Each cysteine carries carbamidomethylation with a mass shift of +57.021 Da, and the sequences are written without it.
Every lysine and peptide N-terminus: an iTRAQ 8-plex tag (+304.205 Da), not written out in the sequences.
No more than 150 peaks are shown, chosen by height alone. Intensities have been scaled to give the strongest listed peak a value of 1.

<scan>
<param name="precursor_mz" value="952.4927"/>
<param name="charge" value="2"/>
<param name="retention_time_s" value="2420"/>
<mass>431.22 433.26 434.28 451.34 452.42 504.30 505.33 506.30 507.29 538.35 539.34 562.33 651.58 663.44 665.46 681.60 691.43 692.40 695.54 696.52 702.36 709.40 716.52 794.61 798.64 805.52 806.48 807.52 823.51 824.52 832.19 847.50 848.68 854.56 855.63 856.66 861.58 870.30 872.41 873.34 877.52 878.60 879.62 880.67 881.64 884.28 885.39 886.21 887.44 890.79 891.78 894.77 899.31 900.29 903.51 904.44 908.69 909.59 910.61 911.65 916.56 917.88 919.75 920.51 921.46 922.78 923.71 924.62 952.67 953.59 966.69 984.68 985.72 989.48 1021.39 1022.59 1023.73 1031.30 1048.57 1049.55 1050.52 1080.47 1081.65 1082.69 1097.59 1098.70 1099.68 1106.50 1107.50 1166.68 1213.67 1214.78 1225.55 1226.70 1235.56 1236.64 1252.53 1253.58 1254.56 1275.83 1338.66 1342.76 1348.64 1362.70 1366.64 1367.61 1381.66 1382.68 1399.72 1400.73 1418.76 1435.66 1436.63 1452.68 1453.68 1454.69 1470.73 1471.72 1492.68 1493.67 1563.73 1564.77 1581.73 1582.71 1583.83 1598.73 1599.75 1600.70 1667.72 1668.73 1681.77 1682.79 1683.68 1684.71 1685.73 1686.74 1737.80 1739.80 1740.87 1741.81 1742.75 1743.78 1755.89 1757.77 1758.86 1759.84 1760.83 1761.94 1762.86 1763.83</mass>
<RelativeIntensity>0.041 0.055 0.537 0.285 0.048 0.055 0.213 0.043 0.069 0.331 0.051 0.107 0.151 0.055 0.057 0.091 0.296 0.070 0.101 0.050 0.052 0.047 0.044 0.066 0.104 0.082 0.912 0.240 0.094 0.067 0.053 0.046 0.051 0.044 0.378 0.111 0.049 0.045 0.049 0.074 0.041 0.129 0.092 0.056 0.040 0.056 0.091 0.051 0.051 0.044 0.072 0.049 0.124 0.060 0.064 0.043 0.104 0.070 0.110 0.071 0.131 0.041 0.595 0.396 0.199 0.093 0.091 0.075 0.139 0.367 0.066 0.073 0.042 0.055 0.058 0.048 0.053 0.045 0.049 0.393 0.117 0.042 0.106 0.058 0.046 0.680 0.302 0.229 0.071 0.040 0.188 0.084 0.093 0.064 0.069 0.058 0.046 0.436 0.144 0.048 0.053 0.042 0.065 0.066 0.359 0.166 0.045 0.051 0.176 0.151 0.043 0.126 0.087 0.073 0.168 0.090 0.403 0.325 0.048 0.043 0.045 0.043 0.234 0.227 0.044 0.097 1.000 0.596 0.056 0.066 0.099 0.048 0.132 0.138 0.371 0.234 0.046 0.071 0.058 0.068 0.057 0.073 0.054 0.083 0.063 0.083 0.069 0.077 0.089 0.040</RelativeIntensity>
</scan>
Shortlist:
- EAGEDNEGFLSK [0.99]
PTMs: only the fixed ones; Bond coverage: 11 of 11; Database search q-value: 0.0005; Precursor neutral mass: 1902.971 Da; Order taken from the database: none
Peak annotations:
b1	434.28
y1	451.34
y1 M+1	452.42
b2	505.33
b2 M+1	506.30
y2	538.35
y2 M+1	539.34
b3	562.33
y3	651.58
a4	663.44
b4	691.43
b4 M+1	692.40
y4	798.64
b5	806.48
b5 M+1	807.52
y5	855.63
y5 M+1	856.66
b6-NH3	903.51
b6-NH3 M+1	904.44
y6	984.68
y6 M+1	985.72
b7	1049.55
b7 M+1	1050.52
y7-NH3	1081.65
y7-NH3 M+1	1082.69
y7	1098.70
y7 M+1	1099.68
b8	1106.50
b8 M+1	1107.50
y8	1213.67
y8 M+1	1214.78
a9	1225.55
b9-H2O	1235.56
b9	1253.58
b9 M+1	1254.56
a10	1338.66
y9	1342.76
b10-H2O	1348.64
b10	1366.64
b10 M+1	1367.61
y10-H2O	1381.66
y10-NH3	1382.68
y10	1399.72
y10 M+1	1400.73
b11-H2O	1435.66
b11-H2O M+1	1436.63
y11-H2O	1452.68
b11	1453.68
b11 M+1	1454.69
y11	1470.73
y11 M+1	1471.72

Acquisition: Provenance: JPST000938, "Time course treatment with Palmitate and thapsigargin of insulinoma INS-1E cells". The sample originates from Rattus rattus. The peptides come from proteins digested with trypsin. Acquired on LTQ Orbitrap Velos with CID. MS2 resolution: low (0.5 m/z tolerance).